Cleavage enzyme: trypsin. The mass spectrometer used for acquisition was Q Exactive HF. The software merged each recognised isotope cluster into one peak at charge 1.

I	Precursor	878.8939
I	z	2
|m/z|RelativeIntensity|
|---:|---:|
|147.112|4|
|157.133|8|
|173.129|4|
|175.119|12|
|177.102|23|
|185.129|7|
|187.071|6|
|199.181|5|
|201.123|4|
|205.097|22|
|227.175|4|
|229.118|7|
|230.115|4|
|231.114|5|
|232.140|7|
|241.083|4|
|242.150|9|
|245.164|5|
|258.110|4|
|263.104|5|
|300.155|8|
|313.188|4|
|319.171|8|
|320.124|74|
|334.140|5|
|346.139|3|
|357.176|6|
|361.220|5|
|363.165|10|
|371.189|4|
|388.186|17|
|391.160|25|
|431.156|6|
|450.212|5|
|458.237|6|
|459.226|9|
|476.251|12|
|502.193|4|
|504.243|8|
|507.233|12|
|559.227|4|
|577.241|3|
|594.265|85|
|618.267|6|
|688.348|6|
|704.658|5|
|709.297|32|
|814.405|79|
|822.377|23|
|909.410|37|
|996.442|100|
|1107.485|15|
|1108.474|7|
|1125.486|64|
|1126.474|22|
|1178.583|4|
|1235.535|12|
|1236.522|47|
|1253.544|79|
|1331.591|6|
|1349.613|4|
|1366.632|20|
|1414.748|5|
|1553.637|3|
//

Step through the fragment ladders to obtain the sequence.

The precursor appears at m/z 878.8939 with charge 2+; its neutral mass is 1755.773 Da.

y series | from C-terminus | start H2O + H+ (19.018):
y1 175.119: +156.101 = R
y2 232.140: +57.021 = G
y3 319.171: +87.031 = S
y4 450.212: +131.041 = M
y5 507.233: +57.021 = G
y6 594.265: +87.032 = S
y7 709.297: +115.032 = D
y8 822.377: +113.080 = L/I
y9 909.410: +87.033 = S
y10 996.442: +87.032 = S
y11 1125.486: +129.044 = E
y12 1253.544: +128.058 = Q
y13 1366.632: +113.088 = L/I
From the last y ion to the intact peptide (MH+): 390.15 = an unread stretch

b series read N-terminus first; origin at a proton (1.007):
b2 205.097: +204.090 = a gap that fits F + G (order open)
b3 320.124: +115.027 = D
b4 391.160: +71.036 = A
b5 504.243: +113.083 = L/I

These steps get as far as (204.090 Da)DALQESSLDSGMSGR, leaving the gaps open. Leu and Ile weigh the same, so both are written L.

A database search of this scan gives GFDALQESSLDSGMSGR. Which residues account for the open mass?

Gap 204.090 -> GF (204.090)
Its calculated mass is 1755.773 Da, and the precursor gives 1755.773.

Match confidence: 99%
Fragment assignments: {"175.12": "y1", "232.14": "y2", "319.17": "y3", "450.21": "y4", "507.23": "y5", "594.27": "y6", "709.30": "y7", "822.38": "y8", "909.41": "y9", "996.44": "y10", "1125.49": "y11", "1253.54": "y12", "1366.63": "y13", "205.10": "b2", "320.12": "b3", "391.16": "b4", "504.24": "b5", "577.24": "y6-NH3", "1107.49": "y11-H2O", "1235.54": "y12-H2O", "1236.52": "y12-NH3", "618.27": "y12-H2O(2+)", "1349.61": "y13-NH3", "177.10": "a2", "363.17": "a4", "476.25": "a5", "157.13": "int(AL-CO)", "173.13": "int(SL-CO)", "185.13": "int(AL)", "187.07": "int(DA)", "201.12": "int(SL)", "229.12": "int(LD)", "230.12": "int(QE-CO)", "242.15": "int(LQ)", "258.11": "int(QE)", "263.10": "int(FD)", "300.16": "int(DAL)", "313.19": "int(ALQ)", "334.14": "int(FDA)", "371.19": "int(LQE)"}